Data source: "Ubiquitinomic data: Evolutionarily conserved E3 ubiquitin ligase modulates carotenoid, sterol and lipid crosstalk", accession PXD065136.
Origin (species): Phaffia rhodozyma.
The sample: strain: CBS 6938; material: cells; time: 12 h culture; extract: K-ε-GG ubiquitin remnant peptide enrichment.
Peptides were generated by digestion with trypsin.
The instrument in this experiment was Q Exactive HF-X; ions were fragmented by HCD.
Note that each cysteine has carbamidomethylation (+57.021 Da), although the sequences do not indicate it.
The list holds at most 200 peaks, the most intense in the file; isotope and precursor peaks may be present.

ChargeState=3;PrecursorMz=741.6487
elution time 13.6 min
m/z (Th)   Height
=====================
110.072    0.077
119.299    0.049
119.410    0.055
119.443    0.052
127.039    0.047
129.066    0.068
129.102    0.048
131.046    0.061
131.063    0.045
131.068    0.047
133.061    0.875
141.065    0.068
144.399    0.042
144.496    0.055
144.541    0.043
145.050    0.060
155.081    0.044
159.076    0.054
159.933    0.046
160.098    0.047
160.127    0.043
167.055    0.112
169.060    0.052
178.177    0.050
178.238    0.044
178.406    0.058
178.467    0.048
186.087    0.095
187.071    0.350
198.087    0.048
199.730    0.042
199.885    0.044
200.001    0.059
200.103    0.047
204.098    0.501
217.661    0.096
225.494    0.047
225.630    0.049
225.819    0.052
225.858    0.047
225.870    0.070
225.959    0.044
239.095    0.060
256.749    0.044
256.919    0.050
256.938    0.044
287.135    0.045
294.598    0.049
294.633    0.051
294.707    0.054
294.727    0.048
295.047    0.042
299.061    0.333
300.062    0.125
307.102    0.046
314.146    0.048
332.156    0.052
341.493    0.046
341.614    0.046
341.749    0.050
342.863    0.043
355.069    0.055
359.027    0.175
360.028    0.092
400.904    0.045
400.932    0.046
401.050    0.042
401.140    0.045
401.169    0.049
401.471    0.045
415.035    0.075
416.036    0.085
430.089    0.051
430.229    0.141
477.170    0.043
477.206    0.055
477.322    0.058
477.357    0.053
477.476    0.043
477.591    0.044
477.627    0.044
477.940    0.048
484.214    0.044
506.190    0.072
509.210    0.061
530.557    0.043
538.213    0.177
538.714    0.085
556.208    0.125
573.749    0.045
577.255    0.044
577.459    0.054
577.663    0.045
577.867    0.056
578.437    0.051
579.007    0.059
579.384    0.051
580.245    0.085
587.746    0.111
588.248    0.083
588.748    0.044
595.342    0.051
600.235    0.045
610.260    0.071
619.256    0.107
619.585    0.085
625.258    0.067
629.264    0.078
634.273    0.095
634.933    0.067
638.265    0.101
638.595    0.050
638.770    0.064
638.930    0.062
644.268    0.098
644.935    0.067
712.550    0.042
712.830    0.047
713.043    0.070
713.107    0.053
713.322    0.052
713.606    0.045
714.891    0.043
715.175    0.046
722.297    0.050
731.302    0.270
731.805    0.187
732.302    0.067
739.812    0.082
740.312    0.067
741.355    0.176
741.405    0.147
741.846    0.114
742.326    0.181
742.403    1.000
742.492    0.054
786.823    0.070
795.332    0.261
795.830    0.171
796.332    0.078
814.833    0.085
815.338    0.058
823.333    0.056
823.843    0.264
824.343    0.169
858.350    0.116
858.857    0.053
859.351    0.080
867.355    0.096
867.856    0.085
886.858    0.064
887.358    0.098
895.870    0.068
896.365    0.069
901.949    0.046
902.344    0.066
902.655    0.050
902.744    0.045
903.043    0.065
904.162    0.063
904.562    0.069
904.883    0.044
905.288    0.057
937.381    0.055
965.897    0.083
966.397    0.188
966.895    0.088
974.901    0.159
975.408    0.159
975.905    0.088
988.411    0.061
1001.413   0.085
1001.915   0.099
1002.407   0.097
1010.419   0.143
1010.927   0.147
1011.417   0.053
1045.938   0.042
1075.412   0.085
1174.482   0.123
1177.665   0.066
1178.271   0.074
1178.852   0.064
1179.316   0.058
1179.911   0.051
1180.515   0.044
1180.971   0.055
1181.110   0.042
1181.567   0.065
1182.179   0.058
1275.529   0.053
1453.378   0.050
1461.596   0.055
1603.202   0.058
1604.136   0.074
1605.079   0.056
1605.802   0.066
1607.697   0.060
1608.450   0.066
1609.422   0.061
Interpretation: GQDAHAQDHDVTGEQGSGTGAAN
Conf.: near certain
Formula: C86H131N31O39
Error: +1.0 ppm
Intensity explained: 44%
Bonds covered: 16 of 22
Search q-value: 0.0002
Protein: Uncharacterized protein (A0A0F7SNG2)
Location: 46-68
Species: Phaffia rhodozyma
Precursor neutral mass: 2221.924 Da
Residues whose order the peaks leave open: G1-Q2, D3-H5, Q7-D8, H9-D10, G13-E14
Fragment annotation:
110.07,imm(H)
129.07,internal-GA
133.06,y1
141.07,internal-TG-H2O
159.08,internal-TG
169.06,b2-NH3
186.09,b2
187.07,y2-NH3
200.10,internal-AQ
204.10,y2
287.14,internal-GTGA
314.15,y4-H2O
332.16,y4
509.21,b5
538.21,b10^2
538.71,b10^2 13C
577.26,y7
580.25,b6
587.75,b11^2
588.25,b11^2 13C
588.75,b11^2 13C2
629.26,b12-H2O^2
634.27,y8
638.27,b12^2
638.77,b12^2 13C
722.30,b14-H2O^2
731.30,b14^2
731.81,b14^2 13C
732.30,b14^2 13C2
786.82,b15-NH3^2
795.33,b15^2
795.83,b15^2 13C
796.33,b15^2 13C2
814.83,b16-H2O^2
815.34,b16-H2O^2 13C
823.33,b8
823.84,b16^2
824.34,b16^2 13C
858.35,b17-H2O^2
858.86,b17-H2O^2 13C
867.36,b17^2
867.86,b17^2 13C
886.86,b18-H2O^2
887.36,b18-NH3^2
895.87,b18^2
896.37,b18^2 13C
937.38,b19-H2O^2
965.90,b20-H2O^2
966.40,b20-NH3^2
966.90,b20-NH3^2 13C
974.90,b20^2
975.41,b20^2 13C
975.91,b20^2 13C2
1001.41,b21-H2O^2
1001.92,b21-H2O^2 13C
1010.42,b21^2
1010.93,b21^2 13C
1045.94,b22^2
1075.41,b10
1174.48,b11
1275.53,b12
1461.60,b14